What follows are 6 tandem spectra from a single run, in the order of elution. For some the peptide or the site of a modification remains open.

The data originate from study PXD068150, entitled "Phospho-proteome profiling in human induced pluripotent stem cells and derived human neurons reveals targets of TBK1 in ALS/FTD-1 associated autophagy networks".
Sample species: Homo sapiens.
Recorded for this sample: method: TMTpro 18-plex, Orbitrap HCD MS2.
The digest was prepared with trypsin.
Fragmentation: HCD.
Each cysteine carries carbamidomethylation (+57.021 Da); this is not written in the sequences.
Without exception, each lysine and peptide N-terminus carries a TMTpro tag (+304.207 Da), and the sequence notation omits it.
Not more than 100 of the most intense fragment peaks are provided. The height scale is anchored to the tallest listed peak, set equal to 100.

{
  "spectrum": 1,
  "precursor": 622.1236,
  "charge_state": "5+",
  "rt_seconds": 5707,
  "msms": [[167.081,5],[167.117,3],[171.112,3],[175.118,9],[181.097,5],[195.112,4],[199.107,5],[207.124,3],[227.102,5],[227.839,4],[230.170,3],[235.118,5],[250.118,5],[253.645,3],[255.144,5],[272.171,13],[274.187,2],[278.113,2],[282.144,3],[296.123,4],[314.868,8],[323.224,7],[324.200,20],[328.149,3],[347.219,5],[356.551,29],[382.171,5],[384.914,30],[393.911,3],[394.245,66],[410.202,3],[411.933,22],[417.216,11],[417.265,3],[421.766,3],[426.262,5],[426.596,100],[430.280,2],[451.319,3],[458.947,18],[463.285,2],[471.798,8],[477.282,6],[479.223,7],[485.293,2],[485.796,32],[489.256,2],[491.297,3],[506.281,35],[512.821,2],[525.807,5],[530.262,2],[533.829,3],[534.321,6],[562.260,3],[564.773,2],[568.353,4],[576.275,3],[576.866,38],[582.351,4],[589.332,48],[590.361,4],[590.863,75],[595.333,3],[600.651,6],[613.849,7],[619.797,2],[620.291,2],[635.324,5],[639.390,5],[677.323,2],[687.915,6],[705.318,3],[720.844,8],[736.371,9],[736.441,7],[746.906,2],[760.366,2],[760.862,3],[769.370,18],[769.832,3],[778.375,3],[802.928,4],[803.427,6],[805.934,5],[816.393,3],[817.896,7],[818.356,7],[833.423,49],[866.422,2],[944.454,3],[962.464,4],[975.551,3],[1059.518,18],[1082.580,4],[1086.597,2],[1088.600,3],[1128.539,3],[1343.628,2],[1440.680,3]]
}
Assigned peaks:
175.118,y1+ +R
272.171,y2+ +P
506.281,y4+ +PH
253.645,y4++
635.324,y5+ +E
736.371,y6+ +T
833.423,y7+ +P
417.216,y7++
962.464,y8+ +E
1059.518,y9+ +P
530.262,y9++
769.832,y13++
818.356,y14++ +P
421.766,b5++
485.796,b6++ +Q
324.200,b6+++
534.321,b7++ +P
356.551,b7+++
590.863,b8++ +L
394.245,b8+++
639.390,b9++ +P
426.596,b9+++
687.915,b10++ +P
458.947,b10+++
736.441,b11++ +P
491.297,b11+++
255.144,y2-NH3+
489.256,y4-NH3+
816.393,y7-NH3+
944.454,y8-H2O+
1128.539,y10-H3PO4+
564.773,y10-H3PO4++
1343.628,y12-H3PO4+
1440.680,y13-H3PO4+
720.844,y13-H3PO4++
769.370,y14-H3PO4++
817.896,y15-H3PO4++
866.422,y16-H3PO4++
477.282,b6-NH3++
525.807,b7-NH3++
582.351,b8-NH3++
975.551,b16-H3PO4++
1088.600,b18-H3PO4++
167.117,int. PP-CO
171.112,int. PT-CO
181.097,int. PT-H2O
195.112,int. PP
199.107,int. PT
207.124,int. PH-CO
227.102,int. PE
235.118,int. PH
282.144,int. PPS
328.149,int. EPT
410.202,int. PPSQ
562.260,int. PTEPH
Likeliest peptide: RRPGAQPLPPPPPSQS[+79.9663]PEPTEPHPR - 95%
Mods: phosphorylation on S16
Formula: C128[13C]7H214N39[15N]2O41P
Theoretical neutral mass: 3105.5834 Da
Precursor mass error: -0.6 ppm
Intensity explained: 69%
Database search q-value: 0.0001
Organism: Homo sapiens
Order taken from the database: R1-A5, P13-S16, P22-H23

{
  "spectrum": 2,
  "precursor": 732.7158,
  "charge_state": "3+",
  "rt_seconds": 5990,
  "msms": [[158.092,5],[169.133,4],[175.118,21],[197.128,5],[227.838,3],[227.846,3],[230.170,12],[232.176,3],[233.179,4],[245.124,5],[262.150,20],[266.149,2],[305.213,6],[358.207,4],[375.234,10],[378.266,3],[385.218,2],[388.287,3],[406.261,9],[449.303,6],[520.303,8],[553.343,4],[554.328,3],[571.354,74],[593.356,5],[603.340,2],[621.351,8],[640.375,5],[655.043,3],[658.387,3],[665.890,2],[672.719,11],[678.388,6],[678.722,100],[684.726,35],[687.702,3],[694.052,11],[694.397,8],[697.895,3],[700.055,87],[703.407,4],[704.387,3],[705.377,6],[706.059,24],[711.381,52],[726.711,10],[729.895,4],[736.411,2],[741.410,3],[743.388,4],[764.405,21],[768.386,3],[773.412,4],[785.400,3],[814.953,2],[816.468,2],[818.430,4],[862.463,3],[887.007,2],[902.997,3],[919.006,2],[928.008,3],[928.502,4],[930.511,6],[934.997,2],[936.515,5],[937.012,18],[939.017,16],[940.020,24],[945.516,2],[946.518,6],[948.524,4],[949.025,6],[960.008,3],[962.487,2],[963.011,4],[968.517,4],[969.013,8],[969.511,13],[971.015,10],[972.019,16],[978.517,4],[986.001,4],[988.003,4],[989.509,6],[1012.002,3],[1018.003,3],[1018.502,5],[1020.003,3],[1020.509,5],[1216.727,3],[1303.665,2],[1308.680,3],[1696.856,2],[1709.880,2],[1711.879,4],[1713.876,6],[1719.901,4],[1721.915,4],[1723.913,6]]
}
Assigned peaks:
175.118,y1+ +R
262.150,y2+ +S
375.234,y3+ +I
571.354,y5+ +PV
406.261,b1+ +T
520.303,b2+ +N
621.351,b3+ +T
768.386,b4+ +M[+15.9949]
729.895,b8++
158.092,y1-NH3+
245.124,y2-NH3+
358.207,y3-NH3+
553.343,y5-H2O+
554.328,y5-NH3+
640.375,y6-H3PO4+
1216.727,y9-H3PO4+
665.890,y10-H3PO4++
603.340,b3-H2O+
704.387,b4-CH4SO+
818.430,b5-CH4SO+
962.487,b7-CH4SO+
764.405,b9-H3PO4++
1723.913,b11-H3PO4+
862.463,b11-H3PO4++
919.006,b12-H3PO4++
378.266,a1+
593.356,a3+
700.055,parent-H3PO4+++
711.381,parent-CH4SO+++
726.711,parent-H2O+++
305.213,whole tag
Likeliest peptide: TNTM[+15.9949]NGSKS[+79.9663]PVISR - 95%
Mods: oxidation on M4 and phosphorylation on S9
Formula: C76[13C]14H157N22[15N]4O32PS
Theoretical neutral mass: 2195.1267 Da
Precursor mass error: -0.5 ppm
Intensity explained: 44%
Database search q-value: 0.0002
Organism: Homo sapiens
Order taken from the database: N5-K8, P10-V11

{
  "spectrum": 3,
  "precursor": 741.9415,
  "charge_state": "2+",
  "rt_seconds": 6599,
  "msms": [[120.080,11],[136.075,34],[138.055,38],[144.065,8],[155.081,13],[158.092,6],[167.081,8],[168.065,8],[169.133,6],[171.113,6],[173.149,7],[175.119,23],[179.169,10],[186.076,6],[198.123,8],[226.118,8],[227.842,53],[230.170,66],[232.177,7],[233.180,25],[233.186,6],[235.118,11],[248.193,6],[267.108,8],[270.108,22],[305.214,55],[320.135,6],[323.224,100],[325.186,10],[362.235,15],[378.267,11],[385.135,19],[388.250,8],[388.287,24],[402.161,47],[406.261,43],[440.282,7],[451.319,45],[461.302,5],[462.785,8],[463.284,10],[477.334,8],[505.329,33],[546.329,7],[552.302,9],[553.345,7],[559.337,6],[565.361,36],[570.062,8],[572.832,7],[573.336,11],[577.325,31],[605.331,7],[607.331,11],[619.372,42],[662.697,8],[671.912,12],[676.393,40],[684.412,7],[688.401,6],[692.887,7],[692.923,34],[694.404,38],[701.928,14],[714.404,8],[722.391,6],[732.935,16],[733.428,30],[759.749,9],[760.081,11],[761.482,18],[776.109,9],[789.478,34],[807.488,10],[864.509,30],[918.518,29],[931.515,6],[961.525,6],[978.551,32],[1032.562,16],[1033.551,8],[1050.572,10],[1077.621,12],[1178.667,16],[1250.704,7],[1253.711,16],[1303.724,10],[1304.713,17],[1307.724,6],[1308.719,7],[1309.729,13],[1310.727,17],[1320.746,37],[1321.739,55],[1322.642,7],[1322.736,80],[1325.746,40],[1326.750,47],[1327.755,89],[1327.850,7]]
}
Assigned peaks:
451.319,y1+ +K
565.361,y2+ +N
694.404,y3+ +E
807.488,y4+ +I
864.509,y5+ +G
978.551,y6+ +N
1077.621,y7+ +V
406.261,b1+ +T
505.329,b2+ +V
619.372,b3+ +N
676.393,b4+ +G
789.478,b5+ +I
918.518,b6+ +E
1032.562,b7+ +N
961.525,y6-NH3+
378.267,a1+
477.334,a2+
761.482,a5+
732.935,parent-H2O++
733.428,parent-NH3++
305.214,whole tag
Likeliest peptide: TVNGIENK - 99%
Mods: only the fixed ones
Formula: C52[13C]14H113N13[15N]4O20
Theoretical neutral mass: 1481.8699 Da
Precursor mass error: -1.0 ppm
Intensity explained: 29%
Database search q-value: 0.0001
Organism: Homo sapiens
Order taken from the database: none

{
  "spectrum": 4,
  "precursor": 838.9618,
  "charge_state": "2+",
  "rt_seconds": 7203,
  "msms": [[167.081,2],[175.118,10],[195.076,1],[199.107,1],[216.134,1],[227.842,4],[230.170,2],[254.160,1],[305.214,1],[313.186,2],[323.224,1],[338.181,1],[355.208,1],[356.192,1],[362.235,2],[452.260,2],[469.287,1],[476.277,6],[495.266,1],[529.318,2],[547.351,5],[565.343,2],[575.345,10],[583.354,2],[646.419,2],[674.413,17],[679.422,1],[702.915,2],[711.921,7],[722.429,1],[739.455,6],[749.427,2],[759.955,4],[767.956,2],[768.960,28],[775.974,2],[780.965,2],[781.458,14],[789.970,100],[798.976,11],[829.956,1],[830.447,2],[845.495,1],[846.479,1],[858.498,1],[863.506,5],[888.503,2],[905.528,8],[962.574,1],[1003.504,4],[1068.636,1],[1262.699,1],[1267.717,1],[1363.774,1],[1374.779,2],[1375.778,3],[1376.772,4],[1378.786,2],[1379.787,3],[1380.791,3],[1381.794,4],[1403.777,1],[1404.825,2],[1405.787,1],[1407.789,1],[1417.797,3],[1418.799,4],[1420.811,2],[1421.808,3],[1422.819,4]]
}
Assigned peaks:
175.118,y1+ +R
529.318,y4+ +PTR
739.455,y6+ +PL
1003.504,y8+ +PS[+79.9663]
362.235,b1+ +G
476.277,b2+ +N
575.345,b3+ +V
674.413,b4+ +V
722.429,y6-NH3+
905.528,y8-H3PO4+
1404.825,b11-H3PO4+
702.915,b11-H3PO4++
547.351,a3+
646.419,a4+
789.970,parent-H3PO4++
829.956,parent-H2O++
830.447,parent-NH3++
199.107,int. PT
313.186,int. NVV
355.208,int. PTR
565.343,int. PLPTR
305.214,whole tag
Likeliest peptide: GNVVPS[+79.9663]PLPTRR - 95%
Mods: phosphorylation on S6
Formula: C64[13C]7H123N20[15N]2O22P
Theoretical neutral mass: 1675.9095 Da
Precursor mass error: -0.3 ppm
Intensity explained: 56%
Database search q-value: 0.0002
Organism: Homo sapiens
Order taken from the database: P5-S6, P7-L8, P9-R11

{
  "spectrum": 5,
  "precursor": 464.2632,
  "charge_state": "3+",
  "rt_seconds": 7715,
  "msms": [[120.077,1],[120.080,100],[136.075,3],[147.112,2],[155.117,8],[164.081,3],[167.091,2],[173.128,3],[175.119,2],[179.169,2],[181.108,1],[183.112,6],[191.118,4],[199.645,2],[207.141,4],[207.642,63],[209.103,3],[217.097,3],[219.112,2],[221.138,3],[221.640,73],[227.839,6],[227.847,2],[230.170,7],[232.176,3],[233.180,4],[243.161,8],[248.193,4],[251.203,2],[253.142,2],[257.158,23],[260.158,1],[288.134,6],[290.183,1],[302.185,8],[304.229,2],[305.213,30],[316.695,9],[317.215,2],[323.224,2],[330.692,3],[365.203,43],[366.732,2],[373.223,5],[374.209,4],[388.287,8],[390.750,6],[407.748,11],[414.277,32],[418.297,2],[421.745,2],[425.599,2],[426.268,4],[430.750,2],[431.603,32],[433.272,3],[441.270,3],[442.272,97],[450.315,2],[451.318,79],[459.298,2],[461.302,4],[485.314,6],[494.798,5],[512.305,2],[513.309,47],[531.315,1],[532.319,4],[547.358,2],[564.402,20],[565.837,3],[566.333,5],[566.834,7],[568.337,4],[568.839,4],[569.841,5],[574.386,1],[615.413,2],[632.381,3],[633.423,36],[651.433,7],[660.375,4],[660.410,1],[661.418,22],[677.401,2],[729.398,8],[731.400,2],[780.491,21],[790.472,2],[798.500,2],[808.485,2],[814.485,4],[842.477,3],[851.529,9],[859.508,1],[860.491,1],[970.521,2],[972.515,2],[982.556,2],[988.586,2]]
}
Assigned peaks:
175.119,y1+ +R
373.223,y3+ +TP
731.400,y7+
442.272,b1+ +H
221.640,b1++
513.309,b2+ +A
257.158,b2++
660.375,b3+ +F
330.692,b3++
374.209,b4++ +S
860.491,b5+ +L
430.750,b5++
729.398,b4-H2O+
365.203,b4-H2O++
842.477,b5-H2O+
421.745,b5-H2O++
414.277,a1+
485.314,a2+
632.381,a3+
191.118,int. AF-CO
219.112,int. AF
120.080,imm F
305.213,whole tag
Likeliest peptide: HAFSLSATPR - 40% or HASFLSATPR - 35% or none of these - 25%
The peaks leave doubt about the order of one residue pair.

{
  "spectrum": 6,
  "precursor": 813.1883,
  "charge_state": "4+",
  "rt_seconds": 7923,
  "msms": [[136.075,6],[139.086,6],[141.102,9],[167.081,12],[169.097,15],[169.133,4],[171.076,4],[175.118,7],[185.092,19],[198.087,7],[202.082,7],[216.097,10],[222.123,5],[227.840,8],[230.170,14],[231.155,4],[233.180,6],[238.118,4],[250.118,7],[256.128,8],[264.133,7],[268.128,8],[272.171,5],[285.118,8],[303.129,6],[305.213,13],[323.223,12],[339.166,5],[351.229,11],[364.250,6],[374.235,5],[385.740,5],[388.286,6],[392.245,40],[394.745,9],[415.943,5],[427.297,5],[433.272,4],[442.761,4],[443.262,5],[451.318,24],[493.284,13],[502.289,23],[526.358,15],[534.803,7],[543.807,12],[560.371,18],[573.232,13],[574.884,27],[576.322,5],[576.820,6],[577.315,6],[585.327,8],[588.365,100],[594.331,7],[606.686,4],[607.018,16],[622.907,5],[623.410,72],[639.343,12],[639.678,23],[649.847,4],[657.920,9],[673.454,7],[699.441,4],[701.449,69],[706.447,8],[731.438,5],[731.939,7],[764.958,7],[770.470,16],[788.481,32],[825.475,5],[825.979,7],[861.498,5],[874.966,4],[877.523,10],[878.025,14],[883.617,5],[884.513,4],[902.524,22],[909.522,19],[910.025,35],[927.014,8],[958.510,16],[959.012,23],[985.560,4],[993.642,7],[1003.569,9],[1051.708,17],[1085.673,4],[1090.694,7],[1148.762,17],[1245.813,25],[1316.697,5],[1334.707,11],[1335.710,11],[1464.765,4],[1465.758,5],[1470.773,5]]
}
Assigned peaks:
451.318,y1+ +K
883.617,y2+ +K
1051.708,y4+ +PA
526.358,y4++
1148.762,y5+ +P
574.884,y5++
1245.813,y6+ +P
623.410,y6++
415.943,y6+++
958.510,y12++
639.343,y12+++
392.245,b1+ +S
588.365,b3+ +PV
701.449,b4+ +L
788.481,b5+ +S
902.524,b6+ +N
1003.569,b7+ +T
1334.707,b10+ +TTE
657.920,y7-H3PO4++
731.438,y8-H3PO4++
825.475,y10-H3PO4++
909.522,y12-H3PO4++
770.470,b5-H2O+
884.513,b6-H2O+
985.560,b7-H2O+
1316.697,b10-H2O+
364.250,a1+
560.371,a3+
673.454,a4+
141.102,int. PA-CO
169.097,int. PA
198.087,int. NT-H2O
202.082,int. SN
216.097,int. NT
238.118,int. PAS-H2O
256.128,int. PAS
285.118,int. SNT-H2O
303.129,int. SNT
305.213,whole tag
639.678,y12+++ M+1
731.939,y8-H3PO4++ M+1
825.979,y10-H3PO4++ M+1
910.025,y12-H3PO4++ M+1
959.012,y12++ M+1
1335.710,b10+ M+1
Likeliest peptide: SPVLSNTTTEPASTM[+15.9949]S[+79.9663]PPPAKK - 99%
Mods: oxidation on M15 and phosphorylation on S16
Formula: C120[13C]21H237N28[15N]6O47PS
Theoretical neutral mass: 3248.7185 Da
Precursor mass error: +1.7 ppm
Intensity explained: 66%
Organism: Homo sapiens
Order taken from the database: P2-V3, T8-E10, P11-S16, P19-A20